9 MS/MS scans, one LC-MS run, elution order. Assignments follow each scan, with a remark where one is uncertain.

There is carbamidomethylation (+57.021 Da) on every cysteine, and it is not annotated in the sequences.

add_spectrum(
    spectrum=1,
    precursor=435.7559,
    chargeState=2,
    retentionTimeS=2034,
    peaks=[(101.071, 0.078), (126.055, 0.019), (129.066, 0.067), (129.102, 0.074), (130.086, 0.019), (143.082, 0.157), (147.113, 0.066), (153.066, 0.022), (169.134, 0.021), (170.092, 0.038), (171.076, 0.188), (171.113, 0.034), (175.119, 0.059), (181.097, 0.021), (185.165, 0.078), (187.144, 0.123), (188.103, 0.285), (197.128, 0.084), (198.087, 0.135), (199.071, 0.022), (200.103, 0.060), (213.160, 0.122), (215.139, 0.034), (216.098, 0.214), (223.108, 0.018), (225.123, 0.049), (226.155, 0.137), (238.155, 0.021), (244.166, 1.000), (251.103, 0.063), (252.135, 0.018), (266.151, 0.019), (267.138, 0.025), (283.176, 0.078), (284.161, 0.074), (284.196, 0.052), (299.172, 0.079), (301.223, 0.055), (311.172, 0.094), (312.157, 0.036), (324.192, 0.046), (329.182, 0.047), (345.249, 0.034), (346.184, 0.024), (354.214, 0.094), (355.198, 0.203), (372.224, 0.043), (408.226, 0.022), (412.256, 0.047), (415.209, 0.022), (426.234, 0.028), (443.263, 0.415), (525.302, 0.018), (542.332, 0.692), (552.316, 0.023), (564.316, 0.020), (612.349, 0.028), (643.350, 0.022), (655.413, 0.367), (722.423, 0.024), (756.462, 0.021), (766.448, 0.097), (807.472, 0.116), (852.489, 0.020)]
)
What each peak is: 244.166 (y2) | 355.198 (y3-NH3) | 226.155 (y2-H2O) | 311.172 (internal LSQ-H2O) | 354.214 (y3-H2O) | 299.172 (b3) | 101.071 (a1) | 129.102 (y1-H2O) | 147.113 (y1) | 200.103 (b2) | 284.196 (internal AVL) | 412.256 (b4) | 329.182 (internal LSQ) | 372.224 (y3) | 426.234 (internal LSQP) | 130.086 (y1-NH3)
Sequence: QAVLSQPK (40%); else QAVLQSPK (10%)
Precursor neutral mass: 869.497 Da

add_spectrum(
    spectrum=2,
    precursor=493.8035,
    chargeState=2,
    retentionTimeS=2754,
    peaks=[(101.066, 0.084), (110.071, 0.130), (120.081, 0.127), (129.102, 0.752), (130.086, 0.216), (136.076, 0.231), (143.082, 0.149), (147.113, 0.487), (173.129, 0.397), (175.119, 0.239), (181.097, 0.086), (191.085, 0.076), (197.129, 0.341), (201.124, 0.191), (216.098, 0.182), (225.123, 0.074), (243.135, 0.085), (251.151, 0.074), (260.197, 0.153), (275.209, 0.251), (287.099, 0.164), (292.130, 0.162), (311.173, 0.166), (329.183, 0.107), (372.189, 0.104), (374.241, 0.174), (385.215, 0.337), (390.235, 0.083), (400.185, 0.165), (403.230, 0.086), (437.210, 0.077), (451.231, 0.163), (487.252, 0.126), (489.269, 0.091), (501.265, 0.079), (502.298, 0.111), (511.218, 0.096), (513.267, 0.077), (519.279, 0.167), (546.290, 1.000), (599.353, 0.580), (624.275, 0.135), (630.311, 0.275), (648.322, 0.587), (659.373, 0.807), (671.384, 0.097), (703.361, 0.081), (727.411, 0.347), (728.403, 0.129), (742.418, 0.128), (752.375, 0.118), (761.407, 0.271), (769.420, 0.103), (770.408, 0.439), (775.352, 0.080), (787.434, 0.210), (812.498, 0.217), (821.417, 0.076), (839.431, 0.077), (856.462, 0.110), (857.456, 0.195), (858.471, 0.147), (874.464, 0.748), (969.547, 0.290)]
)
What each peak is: no assignments
Sequence: no peptide assigned
Precursor neutral mass: 985.592 Da
A peptide near this m/z would explain some peaks: LSQLGDNIK (2+, m/z 494.28): 147.113 (y1) | 201.124 (b2) | 260.197 (y2) | 329.183 (b3) | 374.241 (y3) | 489.269 (y4) | 546.290 (y5) | 659.373 (y6) | 787.434 (y7) | 874.464 (y8)

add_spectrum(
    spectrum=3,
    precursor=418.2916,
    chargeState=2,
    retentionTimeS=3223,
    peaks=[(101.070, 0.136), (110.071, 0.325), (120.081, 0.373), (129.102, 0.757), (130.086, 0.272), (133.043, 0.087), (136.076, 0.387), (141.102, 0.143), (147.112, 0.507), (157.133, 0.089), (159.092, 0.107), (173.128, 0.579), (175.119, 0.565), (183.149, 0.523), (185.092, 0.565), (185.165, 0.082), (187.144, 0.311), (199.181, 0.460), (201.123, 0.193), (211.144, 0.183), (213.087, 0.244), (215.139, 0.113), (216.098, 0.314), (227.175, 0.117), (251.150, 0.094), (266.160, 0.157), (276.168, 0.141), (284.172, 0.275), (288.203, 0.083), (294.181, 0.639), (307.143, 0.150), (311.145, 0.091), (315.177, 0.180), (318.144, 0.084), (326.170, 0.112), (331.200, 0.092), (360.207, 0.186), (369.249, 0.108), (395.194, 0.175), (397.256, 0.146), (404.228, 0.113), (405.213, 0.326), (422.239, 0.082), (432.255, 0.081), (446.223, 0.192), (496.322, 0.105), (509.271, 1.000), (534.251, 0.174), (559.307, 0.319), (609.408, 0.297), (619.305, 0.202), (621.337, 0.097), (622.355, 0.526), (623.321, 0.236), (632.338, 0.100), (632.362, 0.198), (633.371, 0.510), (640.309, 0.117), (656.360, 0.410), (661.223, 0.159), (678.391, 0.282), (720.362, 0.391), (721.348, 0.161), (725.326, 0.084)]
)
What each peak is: 129.102 (y1-H2O) | 147.112 (y1) | 199.181 (a2) | 110.071 (immonium H) | 609.408 (y5) | 284.172 (y2) | 130.086 (y1-NH3) | 266.160 (y2-H2O) | 397.256 (y3) | 227.175 (b2) | 496.322 (y4)
Sequence: LIIVIHK (85%)
Precursor error: -0.6 ppm
Precursor neutral mass: 834.569 Da

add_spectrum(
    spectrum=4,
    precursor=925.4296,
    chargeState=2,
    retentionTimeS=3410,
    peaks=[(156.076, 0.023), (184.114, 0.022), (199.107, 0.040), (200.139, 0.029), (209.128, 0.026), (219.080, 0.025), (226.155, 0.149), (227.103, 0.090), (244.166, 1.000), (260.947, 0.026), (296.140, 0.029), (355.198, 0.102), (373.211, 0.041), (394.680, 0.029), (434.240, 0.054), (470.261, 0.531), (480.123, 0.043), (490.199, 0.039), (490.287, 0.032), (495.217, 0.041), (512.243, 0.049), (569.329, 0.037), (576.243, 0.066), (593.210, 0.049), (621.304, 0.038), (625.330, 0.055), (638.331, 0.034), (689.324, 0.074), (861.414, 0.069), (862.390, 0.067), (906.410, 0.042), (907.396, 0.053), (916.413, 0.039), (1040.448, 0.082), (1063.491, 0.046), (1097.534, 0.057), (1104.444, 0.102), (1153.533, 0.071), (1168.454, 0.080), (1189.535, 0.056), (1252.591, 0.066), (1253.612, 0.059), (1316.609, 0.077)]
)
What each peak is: 244.166 (y2) | 470.261 (y4) | 226.155 (y2-H2O) | 355.198 (y3-H2O) | 1104.444 (b10-CH4SO) | 227.103 (internal PE) | 1168.454 (b10) | 689.324 (b6) | 576.243 (b5) | 1097.534 (y10-CH4SO) | 625.330 (b6-CH4SO) | 512.243 (b5-CH4SO) | 480.123 (internal CGM(ox)D) | 373.211 (y3) | 199.107 (internal PE-CO) | 490.199 (internal M(ox)NDL) | 916.413 (prec-H2O 2+) | 569.329 (y5) | 200.139 (b2) | 219.080 (internal AM(ox))
Sequence: KAM(ox)NDLCGM(ox)DLVPEPK (95%)
Precursor error: +1.4 ppm
Precursor neutral mass: 1848.845 Da

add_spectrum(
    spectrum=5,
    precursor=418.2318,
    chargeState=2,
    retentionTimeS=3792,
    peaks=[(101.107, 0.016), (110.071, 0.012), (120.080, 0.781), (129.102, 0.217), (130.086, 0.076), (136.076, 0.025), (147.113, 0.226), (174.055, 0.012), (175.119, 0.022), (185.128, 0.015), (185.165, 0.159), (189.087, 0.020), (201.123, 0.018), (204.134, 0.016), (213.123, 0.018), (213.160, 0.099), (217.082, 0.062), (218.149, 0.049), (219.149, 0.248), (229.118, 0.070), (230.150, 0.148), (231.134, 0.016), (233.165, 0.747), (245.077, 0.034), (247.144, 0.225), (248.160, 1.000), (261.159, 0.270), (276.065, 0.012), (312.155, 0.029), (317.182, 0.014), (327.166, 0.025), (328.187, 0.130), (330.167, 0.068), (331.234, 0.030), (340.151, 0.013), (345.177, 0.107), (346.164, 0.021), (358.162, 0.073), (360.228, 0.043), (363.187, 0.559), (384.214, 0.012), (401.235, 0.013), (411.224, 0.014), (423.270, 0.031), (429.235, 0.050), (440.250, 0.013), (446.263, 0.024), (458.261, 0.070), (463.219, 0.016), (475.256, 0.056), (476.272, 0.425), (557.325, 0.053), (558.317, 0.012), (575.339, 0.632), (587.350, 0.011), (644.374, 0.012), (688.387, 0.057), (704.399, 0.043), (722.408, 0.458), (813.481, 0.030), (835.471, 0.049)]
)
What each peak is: 120.080 (immonium F) | 233.165 (a2) | 261.159 (b2) | 147.113 (y1) | 129.102 (y1-H2O) | 130.086 (y1-NH3) | 358.162 (internal LED) | 688.387 (y6) | 429.235 (y4-NH3) | 218.149 (y2) | 331.234 (y3) | 446.263 (y4) | 201.123 (y2-NH3) | 101.107 (immonium K) | 340.151 (internal LED-H2O)
Sequence: FLEDLAK (90%)
Precursor error: +0.4 ppm
Precursor neutral mass: 834.449 Da

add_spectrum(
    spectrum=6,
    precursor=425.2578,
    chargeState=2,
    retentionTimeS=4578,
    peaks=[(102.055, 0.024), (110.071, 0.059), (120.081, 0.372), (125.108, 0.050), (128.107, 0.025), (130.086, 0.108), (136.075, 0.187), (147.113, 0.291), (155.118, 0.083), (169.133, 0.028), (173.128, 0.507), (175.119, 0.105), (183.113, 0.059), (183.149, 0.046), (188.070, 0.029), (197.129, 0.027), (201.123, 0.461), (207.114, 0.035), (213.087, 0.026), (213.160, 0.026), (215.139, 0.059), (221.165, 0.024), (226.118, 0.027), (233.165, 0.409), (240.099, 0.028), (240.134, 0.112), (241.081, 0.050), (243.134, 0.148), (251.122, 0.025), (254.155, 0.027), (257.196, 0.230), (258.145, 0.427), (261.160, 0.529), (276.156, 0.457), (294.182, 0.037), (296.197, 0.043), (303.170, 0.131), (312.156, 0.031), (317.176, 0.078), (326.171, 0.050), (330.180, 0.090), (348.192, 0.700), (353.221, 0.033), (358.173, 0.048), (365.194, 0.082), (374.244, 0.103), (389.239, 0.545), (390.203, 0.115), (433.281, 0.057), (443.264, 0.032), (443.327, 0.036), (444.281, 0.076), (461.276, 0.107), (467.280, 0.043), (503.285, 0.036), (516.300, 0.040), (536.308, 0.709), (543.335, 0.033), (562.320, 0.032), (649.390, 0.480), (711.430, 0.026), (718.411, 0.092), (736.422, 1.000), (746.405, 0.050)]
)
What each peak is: 736.422 (y6) | 536.308 (y4) | 348.192 (internal SLF) | 389.239 (y3) | 261.160 (internal LF) | 173.128 (a2) | 649.390 (y5) | 201.123 (b2) | 276.156 (y2) | 258.145 (y2-H2O) | 233.165 (internal LF-CO) | 120.081 (immonium F) | 147.113 (y1) | 243.134 (internal LE) | 390.203 (internal FLE) | 130.086 (y1-NH3) | 461.276 (b4) | 374.244 (internal LFL) | 718.411 (y6-H2O) | 330.180 (internal SLF-H2O) | 183.113 (b2-H2O) | 215.139 (internal LE-CO) | 433.281 (a4) | 296.197 (b3-H2O) | 503.285 (internal LFLE) | 443.264 (b4-H2O) | 102.055 (immonium E)
Sequence: LSLFLEK (95%)
Precursor error: +0.3 ppm
Precursor neutral mass: 848.501 Da

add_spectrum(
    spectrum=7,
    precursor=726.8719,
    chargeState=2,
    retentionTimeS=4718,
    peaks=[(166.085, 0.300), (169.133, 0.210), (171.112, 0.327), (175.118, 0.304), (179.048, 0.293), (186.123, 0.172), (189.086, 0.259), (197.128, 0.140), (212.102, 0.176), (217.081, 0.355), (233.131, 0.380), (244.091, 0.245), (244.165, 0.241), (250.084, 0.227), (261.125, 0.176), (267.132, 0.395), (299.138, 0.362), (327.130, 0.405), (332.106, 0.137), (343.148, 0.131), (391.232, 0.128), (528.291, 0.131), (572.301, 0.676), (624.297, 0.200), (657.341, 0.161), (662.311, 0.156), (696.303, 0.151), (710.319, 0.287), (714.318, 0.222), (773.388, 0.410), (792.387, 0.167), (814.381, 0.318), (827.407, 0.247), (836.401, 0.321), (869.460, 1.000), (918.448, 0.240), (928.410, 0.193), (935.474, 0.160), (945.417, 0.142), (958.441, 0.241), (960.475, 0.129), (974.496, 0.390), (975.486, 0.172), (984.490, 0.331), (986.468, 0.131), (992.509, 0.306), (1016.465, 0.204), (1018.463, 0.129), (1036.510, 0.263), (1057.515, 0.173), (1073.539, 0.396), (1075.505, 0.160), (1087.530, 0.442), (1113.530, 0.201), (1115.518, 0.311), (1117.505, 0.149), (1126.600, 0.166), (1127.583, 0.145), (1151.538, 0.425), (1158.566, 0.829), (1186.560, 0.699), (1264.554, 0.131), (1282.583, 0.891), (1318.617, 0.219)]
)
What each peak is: no assignments
Sequence: no confident match
Precursor neutral mass: 1451.729 Da

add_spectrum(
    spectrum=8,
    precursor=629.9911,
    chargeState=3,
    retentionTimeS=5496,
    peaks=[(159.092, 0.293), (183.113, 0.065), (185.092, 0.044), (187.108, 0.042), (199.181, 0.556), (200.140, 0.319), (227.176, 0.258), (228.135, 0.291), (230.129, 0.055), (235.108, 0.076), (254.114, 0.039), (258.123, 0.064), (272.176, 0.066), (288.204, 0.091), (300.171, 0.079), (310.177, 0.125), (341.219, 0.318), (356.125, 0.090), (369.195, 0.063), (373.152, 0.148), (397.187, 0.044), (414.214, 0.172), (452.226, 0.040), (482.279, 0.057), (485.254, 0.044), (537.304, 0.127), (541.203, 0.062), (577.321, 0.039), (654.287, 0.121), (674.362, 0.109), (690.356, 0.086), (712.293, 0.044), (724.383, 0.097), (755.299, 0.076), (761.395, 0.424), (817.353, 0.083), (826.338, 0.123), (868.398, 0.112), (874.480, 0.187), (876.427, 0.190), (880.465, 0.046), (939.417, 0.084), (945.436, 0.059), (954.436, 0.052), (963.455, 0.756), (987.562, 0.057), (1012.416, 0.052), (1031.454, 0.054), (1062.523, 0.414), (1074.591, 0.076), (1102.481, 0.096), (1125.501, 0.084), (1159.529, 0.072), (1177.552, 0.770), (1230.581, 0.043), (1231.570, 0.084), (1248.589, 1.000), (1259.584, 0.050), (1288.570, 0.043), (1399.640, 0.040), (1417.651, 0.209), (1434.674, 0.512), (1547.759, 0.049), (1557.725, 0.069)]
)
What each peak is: no assignments
Sequence: unassigned
Precursor neutral mass: 1886.951 Da

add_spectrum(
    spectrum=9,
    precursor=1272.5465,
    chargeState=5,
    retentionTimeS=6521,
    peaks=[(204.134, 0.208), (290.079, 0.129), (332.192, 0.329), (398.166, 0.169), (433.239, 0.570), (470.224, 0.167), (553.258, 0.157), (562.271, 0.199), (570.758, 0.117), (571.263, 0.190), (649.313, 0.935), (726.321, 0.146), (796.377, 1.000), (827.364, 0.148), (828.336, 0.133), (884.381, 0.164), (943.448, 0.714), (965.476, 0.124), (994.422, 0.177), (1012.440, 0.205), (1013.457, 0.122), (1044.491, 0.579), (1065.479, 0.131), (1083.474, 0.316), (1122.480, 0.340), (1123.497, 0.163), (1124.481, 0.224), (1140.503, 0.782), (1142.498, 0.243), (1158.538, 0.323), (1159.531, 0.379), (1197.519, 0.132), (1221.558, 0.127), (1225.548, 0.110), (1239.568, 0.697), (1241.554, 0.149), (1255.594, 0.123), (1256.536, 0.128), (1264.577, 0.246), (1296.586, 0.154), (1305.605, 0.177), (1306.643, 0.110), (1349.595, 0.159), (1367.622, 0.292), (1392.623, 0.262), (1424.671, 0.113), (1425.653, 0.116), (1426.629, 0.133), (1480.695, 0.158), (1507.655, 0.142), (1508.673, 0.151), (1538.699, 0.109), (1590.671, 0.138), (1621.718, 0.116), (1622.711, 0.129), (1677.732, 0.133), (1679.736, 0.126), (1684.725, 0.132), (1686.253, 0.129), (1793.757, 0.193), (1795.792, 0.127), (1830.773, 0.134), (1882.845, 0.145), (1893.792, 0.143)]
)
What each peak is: no assignments
Sequence: none found
Precursor neutral mass: 6357.696 Da

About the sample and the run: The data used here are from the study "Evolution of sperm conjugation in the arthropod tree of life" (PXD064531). The sample: organism: Cuerna striata; material: spermatostyles (pooled from several males); extract: SDS-PAGE gel slice, in-gel tryptic digest; fraction: gel slice 4. Enzyme used for proteolysis: trypsin. Acquired on Orbitrap Fusion Lumos.